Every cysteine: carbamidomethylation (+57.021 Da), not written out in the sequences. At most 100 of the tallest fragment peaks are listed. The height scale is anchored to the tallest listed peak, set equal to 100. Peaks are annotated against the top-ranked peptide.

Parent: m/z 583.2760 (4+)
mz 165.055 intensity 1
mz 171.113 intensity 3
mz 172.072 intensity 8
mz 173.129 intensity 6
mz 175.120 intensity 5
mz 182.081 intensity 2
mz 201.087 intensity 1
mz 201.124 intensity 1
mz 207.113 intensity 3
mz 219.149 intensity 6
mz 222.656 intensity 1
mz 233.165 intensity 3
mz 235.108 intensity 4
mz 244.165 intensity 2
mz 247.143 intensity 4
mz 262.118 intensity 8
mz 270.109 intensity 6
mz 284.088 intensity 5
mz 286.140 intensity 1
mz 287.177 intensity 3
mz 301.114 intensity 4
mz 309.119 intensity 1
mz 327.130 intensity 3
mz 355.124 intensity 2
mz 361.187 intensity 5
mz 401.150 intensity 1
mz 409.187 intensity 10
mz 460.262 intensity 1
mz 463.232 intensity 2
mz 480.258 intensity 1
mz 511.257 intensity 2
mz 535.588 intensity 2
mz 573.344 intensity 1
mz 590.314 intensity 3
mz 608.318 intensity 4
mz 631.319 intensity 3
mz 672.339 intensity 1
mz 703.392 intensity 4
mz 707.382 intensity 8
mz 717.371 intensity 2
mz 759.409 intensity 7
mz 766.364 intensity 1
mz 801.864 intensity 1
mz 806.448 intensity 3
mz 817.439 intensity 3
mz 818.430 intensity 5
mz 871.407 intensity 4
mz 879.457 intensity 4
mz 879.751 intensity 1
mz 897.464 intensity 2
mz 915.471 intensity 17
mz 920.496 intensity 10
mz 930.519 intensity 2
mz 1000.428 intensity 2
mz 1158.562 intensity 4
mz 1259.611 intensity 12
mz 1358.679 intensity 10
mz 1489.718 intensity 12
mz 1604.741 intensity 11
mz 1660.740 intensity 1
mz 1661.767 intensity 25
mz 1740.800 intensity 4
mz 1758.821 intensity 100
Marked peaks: b2 (172.072), SL-CO internal (173.129), y1 (175.120), EA internal (201.087), SL internal (201.124), y3^2+ (222.656), PGD internal (270.109), b3-NH3 (284.088), y4^2+ (287.177), b3 (301.114), b4-NH3 (355.124), PGDM internal (401.150), y8^2+ (511.257), y13^3+ (535.588), y4 (573.344), y6 (759.409), y15-NH3^2+ (871.407), b19^2+ (1000.428), y9 (1158.562), y10 (1259.611), y11 (1358.679), y12 (1489.718), y13 (1604.741), y14 (1661.767), y15-H2O (1740.800), y15 (1758.821)
ID: GNEASLPGDMVTHFDADEIRR - 99%
Modifications: none
Chemical formula: C97H152N30O35S
Explained intensity: 64%
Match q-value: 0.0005
Observed mass: 2329.075 Da

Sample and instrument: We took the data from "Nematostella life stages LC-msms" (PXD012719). Sample species: Nematostella vectensis. The protein sample was treated with trypsin for digestion. Measured on Q Exactive. Processing: isotope clusters collapsed and converted to charge 1; other peaks left as measured.